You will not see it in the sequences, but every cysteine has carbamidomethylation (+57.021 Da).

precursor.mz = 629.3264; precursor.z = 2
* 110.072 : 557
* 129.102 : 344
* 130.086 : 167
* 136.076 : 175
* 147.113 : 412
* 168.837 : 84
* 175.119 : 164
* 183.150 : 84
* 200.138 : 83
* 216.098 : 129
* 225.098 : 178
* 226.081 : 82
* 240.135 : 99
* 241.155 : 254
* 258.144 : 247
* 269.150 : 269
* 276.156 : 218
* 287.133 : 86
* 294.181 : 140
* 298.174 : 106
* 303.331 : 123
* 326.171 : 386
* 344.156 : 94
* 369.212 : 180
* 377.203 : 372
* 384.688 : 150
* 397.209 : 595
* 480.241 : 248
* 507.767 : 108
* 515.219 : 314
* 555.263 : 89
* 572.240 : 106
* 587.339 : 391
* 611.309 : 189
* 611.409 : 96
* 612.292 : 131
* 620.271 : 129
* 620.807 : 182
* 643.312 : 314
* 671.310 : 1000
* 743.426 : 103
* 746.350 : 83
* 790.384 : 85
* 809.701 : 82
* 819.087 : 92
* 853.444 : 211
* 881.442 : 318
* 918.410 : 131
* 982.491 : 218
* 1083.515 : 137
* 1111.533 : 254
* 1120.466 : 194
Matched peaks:
mz,ion
147.113,y1 +K
276.156,y2 +E
377.203,y3 +T
587.339,y5 +PL
743.426,y7 +GV
515.219,b4
572.240,b5 +G
671.310,b6 +V
384.688,b7++ +P
881.442,b8 +L
982.491,b9 +T
1111.533,b10 +E
129.102,y1-H2O
130.086,y1-NH3
258.144,y2-H2O
1083.515,y10-H2O
643.312,a6
620.807,precursor-NH3++
Candidates:
* RNEDGVPLTEK [99%]
Precursor error: +1.7 ppm
Cleavages seen: 7 of 10
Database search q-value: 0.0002
Residues the ladder does not order: R1-D4

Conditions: Cleaved with trypsin. Fragmentation mode: HCD.